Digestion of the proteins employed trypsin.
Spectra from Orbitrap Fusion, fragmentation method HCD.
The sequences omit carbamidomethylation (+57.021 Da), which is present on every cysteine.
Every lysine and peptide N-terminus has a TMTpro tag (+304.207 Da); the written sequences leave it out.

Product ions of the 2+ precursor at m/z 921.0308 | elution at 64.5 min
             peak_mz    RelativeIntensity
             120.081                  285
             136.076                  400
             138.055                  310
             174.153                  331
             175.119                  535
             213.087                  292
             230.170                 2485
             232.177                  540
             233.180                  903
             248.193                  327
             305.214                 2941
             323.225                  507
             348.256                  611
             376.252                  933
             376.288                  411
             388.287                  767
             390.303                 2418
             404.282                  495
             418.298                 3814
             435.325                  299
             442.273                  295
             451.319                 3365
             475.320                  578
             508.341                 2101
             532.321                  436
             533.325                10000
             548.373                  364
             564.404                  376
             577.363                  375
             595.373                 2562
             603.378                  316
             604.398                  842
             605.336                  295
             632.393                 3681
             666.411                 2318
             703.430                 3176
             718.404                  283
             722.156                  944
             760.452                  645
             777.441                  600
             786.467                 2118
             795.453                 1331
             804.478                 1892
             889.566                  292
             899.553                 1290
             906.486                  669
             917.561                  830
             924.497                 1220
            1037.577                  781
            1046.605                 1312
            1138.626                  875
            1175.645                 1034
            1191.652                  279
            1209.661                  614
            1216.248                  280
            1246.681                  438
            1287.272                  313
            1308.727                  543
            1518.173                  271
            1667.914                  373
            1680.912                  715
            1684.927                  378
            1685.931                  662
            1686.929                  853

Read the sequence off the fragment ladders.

Precursor record: m/z 921.0308 | charge 2+ | neutral mass 1840.047 Da.

With water plus a proton (19.018) as the starting point, the y ladder from the C-terminus reads:
y1 451.319: +432.301 = K(+304.21)
y2 508.341: +57.022 = G
y3 595.373: +87.032 = S
y4 666.411: +71.038 = A
y5 795.453: +129.042 = E
y6 924.497: +129.044 = E
y7 1037.577: +113.080 = L/I
y8 1138.626: +101.049 = T
y9 1209.661: +71.035 = A
y10 1308.727: +99.066 = V
Subtract the last y ion from the whole peptide (MH+): 532.33 = tentatively D + L/I, or E + V, after taking off the terminal +304.21, order unknown

b ions, from the N-terminus, starting at a proton (1.007):
b1 418.298: +417.291 = L/I with the terminal +304.21
b2 533.325: +115.027 = D
b3 632.393: +99.068 = V
b4 703.430: +71.037 = A
b5 804.478: +101.048 = T
b6 917.561: +113.083 = L/I
b7 1046.605: +129.044 = E
b8 1175.645: +129.040 = E
b9 1246.681: +71.036 = A
Beyond the last b ion, up to the whole peptide (MH+, less water): 576.36 = residues not identified by this step

The matched peptide reads LDVATLEEASGK and has a calculated mass of 1840.044 Da. Caveat: nothing in these steps tells L from I.

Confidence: near certain, 99%
Peaks accounted for: 451.32 (y1); 508.34 (y2); 595.37 (y3); 666.41 (y4); 795.45 (y5); 924.50 (y6); 1037.58 (y7); 1138.63 (y8); 1209.66 (y9); 605.34 (y9^2); 1308.73 (y10); 418.30 (b1); 533.33 (b2); 632.39 (b3); 703.43 (b4); 804.48 (b5); 917.56 (b6); 1046.61 (b7); 1175.65 (b8); 1246.68 (b9); 577.36 (y3-H2O); 777.44 (y5-H2O); 906.49 (y6-H2O); 1191.65 (y9-H2O); 786.47 (b5-H2O); 899.55 (b6-H2O); 390.30 (a1); 604.40 (a3); 889.57 (a6); 305.21 (cleaved tag)